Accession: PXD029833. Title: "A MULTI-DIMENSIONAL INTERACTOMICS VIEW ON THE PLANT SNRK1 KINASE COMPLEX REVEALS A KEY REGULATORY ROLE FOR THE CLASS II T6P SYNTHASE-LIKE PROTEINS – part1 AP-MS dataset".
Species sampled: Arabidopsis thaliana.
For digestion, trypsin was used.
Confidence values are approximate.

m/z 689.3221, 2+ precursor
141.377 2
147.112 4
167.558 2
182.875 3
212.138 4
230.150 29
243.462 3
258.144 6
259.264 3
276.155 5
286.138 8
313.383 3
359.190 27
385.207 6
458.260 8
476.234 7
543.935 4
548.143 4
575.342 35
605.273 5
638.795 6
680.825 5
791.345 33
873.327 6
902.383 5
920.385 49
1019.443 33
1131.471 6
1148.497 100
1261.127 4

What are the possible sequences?
TKEVEGEEAEEK
Confidence: almost certain
Next best: nothing close

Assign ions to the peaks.
1148.497 [y10], 920.385 [y8], 791.345 [y7], 1019.443 [y9], 230.150 [b2], 359.190 [b3], 286.138 [int VEG], 458.260 [b4], 476.234 [y4], 1131.471 [y10-NH3], 258.144 [y2-H2O], 638.795 [y11^2], 276.155 [y2], 902.383 [y8-H2O], 605.273 [y5], 212.138 [b2-H2O], 147.112 [y1]

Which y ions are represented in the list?
y1, y2, y4, y5, y7, y8, y9, y10 and y11.

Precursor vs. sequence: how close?
Error in ppm: -0.8 (calculated m/z 689.3226).